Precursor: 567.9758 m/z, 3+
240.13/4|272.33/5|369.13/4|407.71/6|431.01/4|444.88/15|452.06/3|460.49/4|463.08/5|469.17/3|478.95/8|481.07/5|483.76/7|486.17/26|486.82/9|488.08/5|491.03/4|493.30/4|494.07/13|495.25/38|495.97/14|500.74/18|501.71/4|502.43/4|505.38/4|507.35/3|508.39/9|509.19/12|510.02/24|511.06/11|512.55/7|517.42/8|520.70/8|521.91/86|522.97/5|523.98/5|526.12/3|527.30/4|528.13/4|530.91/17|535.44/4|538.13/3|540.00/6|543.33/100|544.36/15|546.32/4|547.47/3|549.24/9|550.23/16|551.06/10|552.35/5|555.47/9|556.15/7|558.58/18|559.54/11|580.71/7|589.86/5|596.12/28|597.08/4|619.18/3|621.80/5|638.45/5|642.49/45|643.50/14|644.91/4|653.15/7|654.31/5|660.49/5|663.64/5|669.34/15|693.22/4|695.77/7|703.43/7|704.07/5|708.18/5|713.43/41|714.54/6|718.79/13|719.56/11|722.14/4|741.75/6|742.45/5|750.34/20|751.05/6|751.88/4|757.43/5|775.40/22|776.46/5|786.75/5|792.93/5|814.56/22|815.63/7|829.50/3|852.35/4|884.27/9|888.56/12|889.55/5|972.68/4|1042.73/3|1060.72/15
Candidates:
  AIQM(+15.99)ISDITAVPEIGK | 99%
Elemental formula: C74H128N18O25S | Mass error: +2.2 ppm | Share of listed intensity explained: 46% | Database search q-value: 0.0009 | Precursor neutral mass: 1700.906 Da | Residues the ladder does not order: A1-S6, P12-K16
Ion assignments: {"b8++": 444.88, "b9++": 495.25, "y10++": 521.91, "b10++": 530.91, "y5": 543.33, "y5 13C": 544.36, "b5-H2O": 555.47, "y6": 642.49, "y6 13C": 643.50, "b6": 660.49, "y7": 713.43, "y7 13C": 714.54, "b7-H2O": 757.43, "b7": 775.40, "b7 13C": 776.46, "y8": 814.56, "y8 13C": 815.63, "b8": 888.56, "b8 13C": 889.55, "y10": 1042.73, "b10": 1060.72}

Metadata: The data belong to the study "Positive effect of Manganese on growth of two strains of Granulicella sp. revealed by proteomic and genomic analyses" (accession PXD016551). Organism: Granulicella sp. Experimental condition: strain: WH15; genome: CP042596; material: cells (cytosolic protein extract); time: day 4 of growth; medium: PSYL5 medium. Protein digestion was performed with trypsin. Fragment spectra were generated by CID and measured on LTQ Orbitrap Velos. The fragment scans are low resolution (about ±0.5 m/z).